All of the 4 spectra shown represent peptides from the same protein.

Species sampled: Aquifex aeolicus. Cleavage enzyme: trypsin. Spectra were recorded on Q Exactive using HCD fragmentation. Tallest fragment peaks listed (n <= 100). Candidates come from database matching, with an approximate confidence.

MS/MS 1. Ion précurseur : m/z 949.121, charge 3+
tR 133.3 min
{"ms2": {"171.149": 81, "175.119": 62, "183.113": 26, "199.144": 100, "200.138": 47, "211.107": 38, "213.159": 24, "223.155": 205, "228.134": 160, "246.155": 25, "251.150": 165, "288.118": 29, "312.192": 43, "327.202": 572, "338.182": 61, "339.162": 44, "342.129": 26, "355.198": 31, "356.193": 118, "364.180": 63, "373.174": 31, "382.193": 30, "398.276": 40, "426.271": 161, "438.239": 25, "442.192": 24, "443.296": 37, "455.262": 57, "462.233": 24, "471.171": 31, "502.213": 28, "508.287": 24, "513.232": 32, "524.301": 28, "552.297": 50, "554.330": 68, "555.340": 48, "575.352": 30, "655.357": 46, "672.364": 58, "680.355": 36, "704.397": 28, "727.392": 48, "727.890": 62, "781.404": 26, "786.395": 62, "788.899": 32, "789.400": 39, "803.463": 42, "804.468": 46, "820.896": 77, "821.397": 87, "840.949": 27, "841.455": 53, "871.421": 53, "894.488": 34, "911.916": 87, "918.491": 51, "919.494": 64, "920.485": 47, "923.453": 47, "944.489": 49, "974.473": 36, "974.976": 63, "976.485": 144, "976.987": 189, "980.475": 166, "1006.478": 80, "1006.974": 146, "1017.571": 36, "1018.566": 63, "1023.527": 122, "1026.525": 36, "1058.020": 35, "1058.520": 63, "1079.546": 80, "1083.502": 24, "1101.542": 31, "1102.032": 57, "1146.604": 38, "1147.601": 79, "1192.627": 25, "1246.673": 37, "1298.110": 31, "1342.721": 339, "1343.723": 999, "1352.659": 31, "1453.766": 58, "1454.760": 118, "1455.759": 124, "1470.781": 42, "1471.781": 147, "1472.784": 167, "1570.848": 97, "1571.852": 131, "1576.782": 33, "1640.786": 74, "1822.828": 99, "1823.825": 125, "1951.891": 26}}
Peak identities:
- 175.119: y1 +R
- 246.155: y2 +A
- 508.287: y4 +YV
- 655.357: y5 +F
- 786.395: y6 +M
- 923.453: y7 +H
- 462.233: y7++
- 980.475: y8 +G
- 1079.546: y9 +V
- 1192.627: y10 +L
- 1352.659: y11 +C(cam)
- 1822.828: y15
- 911.916: y15++
- 1083.502: y18++ +TLE
- 1298.110: y22++
- 251.150: b2 +HI
- 382.193: b3 +M
- 552.297: b5 +GI
- 680.355: b6 +Q
- 781.404: b7 +T
- 894.488: b8 +L
- 1023.527: b9 +E
- 364.180: b3-H2O
- 211.107: b4-H2O++
- 223.155: a2
- 524.301: a5
- 342.129: internal PED
- 471.171: internal EPED
- 1823.825: y15 13C
Sequences that fit:
#1 HIMGIQTLEPEDEC(cam)LVGHMFYVAR (confidence 0.99)
Apparently also in the isolation window: VVQVQPVEVDVESLVTR (2+), giving b2 199.144, b3 327.202, b4 426.271, b5 554.330, y5 575.352, y6 704.397, y7 803.463, y8 918.491, y10 1146.604, y12 1342.721, y13 1470.781

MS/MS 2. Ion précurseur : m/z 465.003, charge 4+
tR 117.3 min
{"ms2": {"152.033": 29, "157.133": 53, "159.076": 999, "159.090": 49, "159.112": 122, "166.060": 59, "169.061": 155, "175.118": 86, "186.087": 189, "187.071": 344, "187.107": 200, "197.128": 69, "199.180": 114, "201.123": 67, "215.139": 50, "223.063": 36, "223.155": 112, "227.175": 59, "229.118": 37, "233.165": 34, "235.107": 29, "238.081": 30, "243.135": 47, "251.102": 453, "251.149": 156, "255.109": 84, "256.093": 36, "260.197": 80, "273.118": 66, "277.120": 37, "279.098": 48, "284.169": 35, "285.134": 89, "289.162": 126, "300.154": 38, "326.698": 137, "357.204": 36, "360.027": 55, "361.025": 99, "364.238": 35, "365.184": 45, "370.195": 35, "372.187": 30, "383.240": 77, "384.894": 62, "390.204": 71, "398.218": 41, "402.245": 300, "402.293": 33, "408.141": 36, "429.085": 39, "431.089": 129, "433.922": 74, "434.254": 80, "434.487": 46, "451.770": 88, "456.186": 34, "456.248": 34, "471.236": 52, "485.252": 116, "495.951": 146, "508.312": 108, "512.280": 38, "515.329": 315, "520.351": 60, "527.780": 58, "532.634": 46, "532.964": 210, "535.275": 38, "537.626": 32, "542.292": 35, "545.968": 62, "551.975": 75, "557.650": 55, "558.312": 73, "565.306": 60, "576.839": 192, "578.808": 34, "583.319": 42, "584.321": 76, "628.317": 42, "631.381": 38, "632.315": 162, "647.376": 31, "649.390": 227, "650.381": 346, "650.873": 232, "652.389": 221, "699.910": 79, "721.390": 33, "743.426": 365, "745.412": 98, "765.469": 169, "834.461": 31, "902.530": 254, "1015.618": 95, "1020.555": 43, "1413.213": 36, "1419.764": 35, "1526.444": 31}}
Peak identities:
- 175.118: y1 +R
- 289.162: y3 +GG
- 402.245: y4 +I
- 515.329: y5 +L
- 652.389: y6 +H
- 326.698: y6++
- 765.469: y7 +L
- 383.240: y7++
- 902.530: y8 +H
- 451.770: y8++
- 1015.618: y9 +L
- 508.312: y9++
- 576.839: y10++ +H
- 384.894: y10+++
- 650.381: y11++ +F
- 433.922: y11+++
- 699.910: y12++ +V
- 743.426: y13++ +S
- 495.951: y13+++
- 557.650: y15+++ +GQ
- 187.071: b2 +DA
- 169.061: b2-H2O
- 159.076: a2
- 159.112: internal SV-CO
- 186.087: internal GQ
- 187.107: internal SV
- 199.180: internal LI-CO
- 223.155: internal HL-CO
- 227.175: internal LI
- 251.149: internal HL
- 255.109: internal GQS-H2O
- 273.118: internal GQS
- 285.134: internal FH
- 372.187: internal GQSV
- 398.218: internal FHL
- 471.236: internal SVFH
- 535.275: internal FHLH
- 434.254: y11+++ 13C
Sequences that fit:
#1 DAGQSVFHLHLHLIGGR (confidence 0.99)

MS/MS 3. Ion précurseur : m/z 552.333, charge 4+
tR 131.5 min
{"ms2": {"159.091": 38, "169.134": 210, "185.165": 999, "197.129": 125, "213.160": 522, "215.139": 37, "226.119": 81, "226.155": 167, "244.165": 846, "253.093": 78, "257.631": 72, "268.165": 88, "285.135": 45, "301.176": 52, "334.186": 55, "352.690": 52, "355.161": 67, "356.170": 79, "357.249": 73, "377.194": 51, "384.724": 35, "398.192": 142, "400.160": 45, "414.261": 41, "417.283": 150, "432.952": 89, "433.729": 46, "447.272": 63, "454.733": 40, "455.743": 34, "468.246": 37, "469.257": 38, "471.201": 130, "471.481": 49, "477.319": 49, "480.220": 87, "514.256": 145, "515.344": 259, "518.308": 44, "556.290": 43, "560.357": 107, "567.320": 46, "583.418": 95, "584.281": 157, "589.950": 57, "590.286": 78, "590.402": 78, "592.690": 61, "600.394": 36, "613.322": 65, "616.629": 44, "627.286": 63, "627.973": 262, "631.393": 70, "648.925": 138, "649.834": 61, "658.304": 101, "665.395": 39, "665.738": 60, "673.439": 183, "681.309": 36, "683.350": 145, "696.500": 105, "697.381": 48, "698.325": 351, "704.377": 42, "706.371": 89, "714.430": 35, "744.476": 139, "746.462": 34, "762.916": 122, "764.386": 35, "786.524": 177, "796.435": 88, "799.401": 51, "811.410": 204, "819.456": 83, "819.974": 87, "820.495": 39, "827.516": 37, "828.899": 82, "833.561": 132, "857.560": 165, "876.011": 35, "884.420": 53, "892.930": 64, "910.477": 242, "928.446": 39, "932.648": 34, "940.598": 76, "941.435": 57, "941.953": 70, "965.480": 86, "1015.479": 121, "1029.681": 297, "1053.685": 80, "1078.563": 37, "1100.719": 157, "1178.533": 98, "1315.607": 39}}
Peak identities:
- 244.165: y2 +PK
- 357.249: y3 +I
- 583.418: y5 +LI
- 696.500: y6 +I
- 833.561: y7 +H
- 417.283: y7++
- 1029.681: y9 +PV
- 515.344: y9++
- 1100.719: y10 +A
- 600.394: y11++ +V
- 648.925: y12++ +P
- 432.952: y12+++
- 592.690: y16+++
- 665.395: y18+++ +AF
- 213.160: b2 +VL
- 683.350: b6
- 796.435: b7 +I
- 910.477: b8 +N
- 455.743: b8++
- 226.155: y2-H2O
- 185.165: a2
- 169.134: internal PV-CO
- 197.129: internal PV
- 253.093: internal HD
- 268.165: internal PVA
- 285.135: internal FH
- 334.186: internal PVH
- 356.170: internal AFH
- 400.160: internal FHD
- 447.272: internal PVHI
- 469.257: internal LAFH
- 471.201: internal AFHD
- 477.319: internal HILI
- 480.220: internal HDIN
- 560.357: internal PVHIL
- 673.439: internal PVHILI
Sequences that fit:
#1 VLAFHDINPVAPVHILIIPK (confidence 0.99)
Apparently also in the isolation window: IVIPQEIVHYSEWVHAMR (4+), giving y3 377.194, y4 514.256, y5 613.322, y6 799.401, y7 928.446, y8 1015.479, y9 1178.533, y10 1315.607

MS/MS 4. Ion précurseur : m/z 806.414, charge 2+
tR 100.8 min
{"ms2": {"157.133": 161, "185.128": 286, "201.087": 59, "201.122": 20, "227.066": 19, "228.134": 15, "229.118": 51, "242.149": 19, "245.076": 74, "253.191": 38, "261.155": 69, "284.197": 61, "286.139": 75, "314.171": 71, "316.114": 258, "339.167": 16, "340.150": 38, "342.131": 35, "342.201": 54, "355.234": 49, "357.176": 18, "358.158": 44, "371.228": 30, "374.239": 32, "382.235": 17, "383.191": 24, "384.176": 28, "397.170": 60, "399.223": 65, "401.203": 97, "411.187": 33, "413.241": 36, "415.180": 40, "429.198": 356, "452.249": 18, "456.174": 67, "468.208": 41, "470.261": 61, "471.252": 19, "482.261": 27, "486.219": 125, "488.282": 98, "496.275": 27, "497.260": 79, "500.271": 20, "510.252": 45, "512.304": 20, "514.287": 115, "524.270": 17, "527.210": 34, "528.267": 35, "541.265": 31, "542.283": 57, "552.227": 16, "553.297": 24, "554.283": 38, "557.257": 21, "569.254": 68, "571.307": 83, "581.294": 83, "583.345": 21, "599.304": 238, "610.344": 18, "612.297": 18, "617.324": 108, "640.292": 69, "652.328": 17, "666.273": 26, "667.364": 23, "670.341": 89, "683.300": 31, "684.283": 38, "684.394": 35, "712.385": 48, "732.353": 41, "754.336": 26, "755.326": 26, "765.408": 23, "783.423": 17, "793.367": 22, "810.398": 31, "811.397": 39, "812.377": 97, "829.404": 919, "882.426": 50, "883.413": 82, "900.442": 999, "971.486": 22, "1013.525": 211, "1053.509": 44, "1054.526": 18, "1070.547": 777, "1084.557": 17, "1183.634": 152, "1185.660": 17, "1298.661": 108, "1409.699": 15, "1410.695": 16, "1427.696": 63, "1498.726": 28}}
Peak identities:
- 261.155: y2 +NK
- 374.239: y3 +L
- 488.282: y4 +N
- 617.324: y5 +E
- 732.353: y6 +D
- 829.404: y7 +P
- 900.442: y8 +A
- 1013.525: y9 +I
- 1070.547: y10 +G
- 1183.634: y11 +L
- 1298.661: y12 +D
- 1427.696: y13 +E
- 1498.726: y14 +A
- 185.128: b2 +IA
- 314.171: b3 +E
- 429.198: b4 +D
- 542.283: b5 +L
- 599.304: b6 +G
- 712.385: b7 +I
- 783.423: b8 +A
- 471.252: y4-NH3
- 811.397: y7-H2O
- 812.377: y7-NH3
- 882.426: y8-H2O
- 883.413: y8-NH3
- 1053.509: y10-NH3
- 1409.699: y13-H2O
- 411.187: b4-H2O
- 524.270: b5-H2O
- 581.294: b6-H2O
- 765.408: b8-H2O
- 157.133: a2
- 401.203: a4
- 514.287: a5
- 571.307: a6
- 684.394: a7
- 201.087: internal AE
- 201.122: internal DL-CO
- 227.066: internal ED-H2O
- 228.134: internal NL
- 229.118: internal DL
- 242.149: internal GIA
- 245.076: internal ED
- 284.197: internal LGI
- 286.139: internal DLG
- 316.114: internal AED
- 339.167: internal ENL-H2O
- 340.150: internal EDL-H2O
- 342.131: internal PDE
- 355.234: internal LGIA
- 357.176: internal ENL
- 358.158: internal EDL
- 399.223: internal DLGI
- 415.180: internal EDLG
- 456.174: internal PDEN
- 569.254: internal PDENL
- 683.300: internal PDENLN
- 1410.695: y13-H2O 13C
Sequences that fit:
#1 IAEDLGIAPDENLNK (confidence 0.99)

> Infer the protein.
Uncharacterized HIT-like protein aq_141 (aq_141, O66536).

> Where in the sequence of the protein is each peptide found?
VLAFHDINPVAPVHILIIPK (27-46), HIMGIQTLEPEDECLVGHMFYVAR (48-71), IAEDLGIAPDENLNK (73-87), DAGQSVFHLHLHLIGGR (98-114).

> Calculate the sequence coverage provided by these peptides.
76 of 121 amino acid residues (63%).